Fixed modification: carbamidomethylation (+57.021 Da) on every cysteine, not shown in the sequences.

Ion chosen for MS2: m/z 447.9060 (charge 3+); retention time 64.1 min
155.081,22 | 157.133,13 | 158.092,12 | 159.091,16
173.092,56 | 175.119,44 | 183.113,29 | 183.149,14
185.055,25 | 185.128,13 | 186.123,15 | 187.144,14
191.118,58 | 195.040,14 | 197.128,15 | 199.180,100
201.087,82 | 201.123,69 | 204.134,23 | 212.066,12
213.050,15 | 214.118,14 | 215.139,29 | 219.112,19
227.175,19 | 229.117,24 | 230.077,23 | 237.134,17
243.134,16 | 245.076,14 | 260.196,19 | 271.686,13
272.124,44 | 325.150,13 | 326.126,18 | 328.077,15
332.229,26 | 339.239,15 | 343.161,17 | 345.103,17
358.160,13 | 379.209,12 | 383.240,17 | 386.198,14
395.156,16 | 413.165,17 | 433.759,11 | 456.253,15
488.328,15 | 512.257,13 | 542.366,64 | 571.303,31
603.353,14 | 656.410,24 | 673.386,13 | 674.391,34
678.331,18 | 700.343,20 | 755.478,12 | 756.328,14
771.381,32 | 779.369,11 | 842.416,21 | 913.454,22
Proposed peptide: DNDLEVNPLKGK (0.99)
Chemical formula: C57H96N16O21; Precursor mass error: +1.9 ppm; Backbone bonds with an ion: 7 of 11; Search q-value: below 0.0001; Protein match: Large ribosomal subunit assembly factor BipA (typA, Q5LRU3); Measured neutral mass: 1340.696 Da; Order taken from the database: D1-N2, L4-E5, P8-L9, G11-K12
Assignments: 204.134 -> y2 | 332.229 -> y3 | 542.366 -> y5 | 271.686 -> y5(2+) | 656.410 -> y6 | 755.478 -> y7 | 230.077 -> b2 | 345.103 -> b3 | 186.123 -> y2-H2O | 433.759 -> y8-H2O(2+) | 212.066 -> b2-H2O | 213.050 -> b2-NH3 | 328.077 -> b3-NH3
Apparently also in the isolation window: LIAEAAAEGMHVK (3+), giving 227.175 -> b2 | 383.240 -> y3 | 571.303 -> y5 | 700.343 -> y6 | 771.381 -> y7 | 842.416 -> y8 | 913.454 -> y9

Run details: Species in the dataset: Alteromonas macleodii and Ruegeria pomeroyi DSS-3. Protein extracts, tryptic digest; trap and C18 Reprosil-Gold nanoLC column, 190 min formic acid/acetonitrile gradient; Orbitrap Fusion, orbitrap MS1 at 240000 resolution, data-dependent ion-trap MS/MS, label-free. Enzyme: trypsin. Instrument | Orbitrap Fusion.